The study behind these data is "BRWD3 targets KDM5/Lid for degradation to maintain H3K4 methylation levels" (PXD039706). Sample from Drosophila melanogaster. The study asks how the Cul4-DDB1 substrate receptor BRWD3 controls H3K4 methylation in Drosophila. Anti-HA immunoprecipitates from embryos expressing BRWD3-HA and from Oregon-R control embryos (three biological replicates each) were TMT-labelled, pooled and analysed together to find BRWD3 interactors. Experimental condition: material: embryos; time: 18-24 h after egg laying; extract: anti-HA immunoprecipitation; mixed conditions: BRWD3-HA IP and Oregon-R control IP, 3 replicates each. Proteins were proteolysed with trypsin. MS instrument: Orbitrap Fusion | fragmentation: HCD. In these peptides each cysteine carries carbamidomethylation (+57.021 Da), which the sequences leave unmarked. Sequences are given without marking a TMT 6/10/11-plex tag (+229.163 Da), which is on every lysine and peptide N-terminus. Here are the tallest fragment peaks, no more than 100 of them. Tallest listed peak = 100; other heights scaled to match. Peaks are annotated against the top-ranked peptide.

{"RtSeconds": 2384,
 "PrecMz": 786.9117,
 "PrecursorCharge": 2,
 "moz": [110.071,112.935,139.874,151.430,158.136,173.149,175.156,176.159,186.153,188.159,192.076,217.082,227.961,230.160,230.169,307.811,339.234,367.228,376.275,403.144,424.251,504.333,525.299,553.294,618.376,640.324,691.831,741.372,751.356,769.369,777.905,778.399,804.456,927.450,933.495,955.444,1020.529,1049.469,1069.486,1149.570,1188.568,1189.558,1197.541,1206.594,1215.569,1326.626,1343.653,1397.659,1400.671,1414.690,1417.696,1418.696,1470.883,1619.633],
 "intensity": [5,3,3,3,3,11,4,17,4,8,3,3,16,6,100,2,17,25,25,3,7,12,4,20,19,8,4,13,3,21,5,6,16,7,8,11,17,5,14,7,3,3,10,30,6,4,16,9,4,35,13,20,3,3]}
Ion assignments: 376.28 y1+ +K; 504.33 y2+ +Q; 618.38 y3+ +N; 804.46 y4+ +W; 933.50 y5+ +E; 1020.53 y6+ +S; 1149.57 y7+ +E; 1206.59 y8+ +G; 367.23 b1+ +H; 424.25 b2+ +G; 553.29 b3+ +E; 640.32 b4+ +S; 769.37 b5+ +E; 955.44 b6+ +W; 1069.49 b7+ +N; 1197.54 b8+ +Q; 1189.56 y8-NH3+; 751.36 b5-H2O+; 339.23 a1+; 525.30 a3+; 741.37 a5+; 927.45 a6+; 777.91 prec-H2O++; 778.40 prec-NH3++; 217.08 internal ES; 403.14 internal GESE; 110.07 imm H; 230.17 tag ion
Peptide: HGESEWNQK (99%)
PTMs: only the fixed ones
Calculated monoisotopic mass: 1571.8098 Da
Error: -0.6 ppm
Share of listed intensity explained: 67%